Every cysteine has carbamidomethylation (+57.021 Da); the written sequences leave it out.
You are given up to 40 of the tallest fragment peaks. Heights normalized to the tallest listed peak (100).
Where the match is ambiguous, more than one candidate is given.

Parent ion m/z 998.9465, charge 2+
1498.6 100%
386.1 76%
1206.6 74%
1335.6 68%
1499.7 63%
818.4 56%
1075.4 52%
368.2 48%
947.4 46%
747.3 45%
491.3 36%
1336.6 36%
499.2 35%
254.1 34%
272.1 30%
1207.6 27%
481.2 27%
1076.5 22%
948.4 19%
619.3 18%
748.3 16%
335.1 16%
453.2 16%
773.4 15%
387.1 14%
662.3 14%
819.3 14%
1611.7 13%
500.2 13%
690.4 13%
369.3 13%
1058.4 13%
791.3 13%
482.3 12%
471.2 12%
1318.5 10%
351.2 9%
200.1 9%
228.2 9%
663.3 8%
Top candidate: (ac)-TQNIYEMQEAGAQGVCR
Estimated confidence: about even, 55%
Competing matches: -
Peak labels: 1498.6 y13, 386.1 b3, 1206.6 y11, 1335.6 y12, 1499.7 y13 iso1, 818.4 y8, 1075.4 y10, 368.2 b3-H2O, 947.4 y9, 747.3 y7, 491.3 y4, 1336.6 y12 iso1, 499.2 b4, 254.1 b2-H2O, 272.1 b2, 1207.6 y11 iso1, 481.2 b4-H2O, 1076.5 y10 iso1, 948.4 y9 iso1, 619.3 y5, 748.3 y7 iso1, 335.1 y2, 773.4 b6-H2O, 387.1 b3 iso1, 662.3 b5, 819.3 y8 iso1, 1611.7 y14, 500.2 b4 iso1, 690.4 y6, 369.3 b3-H2O iso1, 1058.4 y10-NH3, 791.3 b6, 471.2 a4, 1318.5 y12-NH3, 663.3 b5 iso1

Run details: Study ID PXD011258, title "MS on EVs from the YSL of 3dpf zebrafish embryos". Biological source: Danio rerio. Experimental condition: material: extracellular vesicles. The proteins underwent trypsin digestion. Mass spectrometer: LTQ Orbitrap. Fragmentation method: HCD. Fragment masses are of low resolution, good to about 0.5 m/z.